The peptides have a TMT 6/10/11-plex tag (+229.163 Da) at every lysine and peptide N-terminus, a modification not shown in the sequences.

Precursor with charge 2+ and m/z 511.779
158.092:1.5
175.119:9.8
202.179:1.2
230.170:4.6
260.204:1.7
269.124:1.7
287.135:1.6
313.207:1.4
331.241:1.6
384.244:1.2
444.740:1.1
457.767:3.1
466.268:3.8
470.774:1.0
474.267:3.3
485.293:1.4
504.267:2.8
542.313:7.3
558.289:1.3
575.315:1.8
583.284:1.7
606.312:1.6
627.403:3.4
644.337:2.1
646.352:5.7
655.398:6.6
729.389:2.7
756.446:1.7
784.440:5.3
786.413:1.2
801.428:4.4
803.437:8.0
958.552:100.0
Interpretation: M(ox)ATGLER (0.90)
Mods: oxidation on M1
Theoretical neutral mass: 1021.5429 Da
Share of listed intensity explained: 27%
Bonds covered: 5 of 6
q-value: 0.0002
Taxon: Canis lupus
Neutral mass: 1021.543 Da
Residues the ladder does not order: L5-E6
Ion assignments:
158.092:1.5 (y1-NH3)
175.119:9.8 (y1)
202.179:1.2 (?)
230.170:4.6 (cleaved tag)
260.204:1.7 (?)
269.124:1.7 (?)
287.135:1.6 (y2-NH3)
313.207:1.4 (?)
331.241:1.6 (?)
384.244:1.2 (b2-CH4SO)
444.740:1.1 (?)
457.767:3.1 (?)
466.268:3.8 (?)
470.774:1.0 (?)
474.267:3.3 (y4)
485.293:1.4 (b3-CH4SO)
504.267:2.8 (?)
542.313:7.3 (b4-CH4SO)
558.289:1.3 (y5-NH3)
575.315:1.8 (y5)
583.284:1.7 (?)
606.312:1.6 (b4)
627.403:3.4 (?)
644.337:2.1 (?)
646.352:5.7 (y6)
655.398:6.6 (b5-CH4SO)
729.389:2.7 (?)
756.446:1.7 (?)
784.440:5.3 (b6-CH4SO)
786.413:1.2 (?)
801.428:4.4 (?)
803.437:8.0 (?)
958.552:100.0 (?)

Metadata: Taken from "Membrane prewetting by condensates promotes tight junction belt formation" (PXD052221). The specimen is from Canis lupus familiaris. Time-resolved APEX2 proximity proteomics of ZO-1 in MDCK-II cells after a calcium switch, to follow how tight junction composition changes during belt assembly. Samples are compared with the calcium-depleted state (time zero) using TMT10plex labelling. The sample: strain: MDCK-II. The proteins had been digested by trypsin. MS instrument: Orbitrap Fusion Lumos.